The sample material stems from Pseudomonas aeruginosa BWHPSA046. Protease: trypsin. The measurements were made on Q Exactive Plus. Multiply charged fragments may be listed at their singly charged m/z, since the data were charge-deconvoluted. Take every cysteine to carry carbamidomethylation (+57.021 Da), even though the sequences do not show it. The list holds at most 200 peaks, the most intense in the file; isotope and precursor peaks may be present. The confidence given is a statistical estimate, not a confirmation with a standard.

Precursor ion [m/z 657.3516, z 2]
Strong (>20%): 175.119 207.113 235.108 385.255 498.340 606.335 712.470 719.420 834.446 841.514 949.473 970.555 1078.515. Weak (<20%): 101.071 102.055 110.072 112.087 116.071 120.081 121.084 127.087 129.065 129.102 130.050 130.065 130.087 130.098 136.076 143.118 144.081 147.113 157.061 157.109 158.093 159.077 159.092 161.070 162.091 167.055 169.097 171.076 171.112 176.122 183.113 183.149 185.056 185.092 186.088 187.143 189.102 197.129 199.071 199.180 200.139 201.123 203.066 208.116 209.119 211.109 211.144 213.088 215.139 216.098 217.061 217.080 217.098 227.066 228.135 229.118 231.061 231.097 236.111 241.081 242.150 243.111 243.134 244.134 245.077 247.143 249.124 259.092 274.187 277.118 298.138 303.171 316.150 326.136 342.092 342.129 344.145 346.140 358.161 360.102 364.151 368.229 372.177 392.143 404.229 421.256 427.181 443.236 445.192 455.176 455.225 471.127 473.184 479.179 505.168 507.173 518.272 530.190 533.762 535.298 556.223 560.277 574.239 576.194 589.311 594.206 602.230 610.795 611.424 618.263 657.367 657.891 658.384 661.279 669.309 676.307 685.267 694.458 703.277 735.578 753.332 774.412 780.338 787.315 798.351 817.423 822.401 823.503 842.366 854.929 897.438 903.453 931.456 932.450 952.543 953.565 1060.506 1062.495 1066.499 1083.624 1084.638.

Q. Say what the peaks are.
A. 175.119 [y_1] | 385.255 [y_3] | 498.340 [y_4] | 611.424 [y_5] | 712.470 [y_6] | 841.514 [y_7] | 421.256 [y_7(2+)] | 970.555 [y_8] | 231.061 [b_2] | 344.145 [b_3] | 473.184 [b_4] | 602.230 [b_5] | 703.277 [b_6] | 157.109 [y_1-H2O] | 158.093 [y_1-NH3] | 368.229 [y_3-NH3] | 694.458 [y_6-H2O] | 823.503 [y_7-H2O] | 952.543 [y_8-H2O] | 326.136 [b_3-H2O] | 455.176 [b_4-H2O] | 685.267 [b_6-H2O] | 798.351 [b_7-H2O] | 203.066 [a_2] | 316.150 [a_3] | 445.192 [a_4] | 358.161 [internal-DLE] | 372.177 [internal-LEE] | 102.055 [imm(E)] | 112.087 [imm(R-NH3)] | 176.122 [y_1+i]

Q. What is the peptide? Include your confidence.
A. DDLEETLLPIR
Certainty: confident, 99%
Also possible: none in contention

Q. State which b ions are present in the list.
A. b2, b3, b4, b5 and b6.

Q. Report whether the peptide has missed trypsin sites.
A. Missed cleavages: none.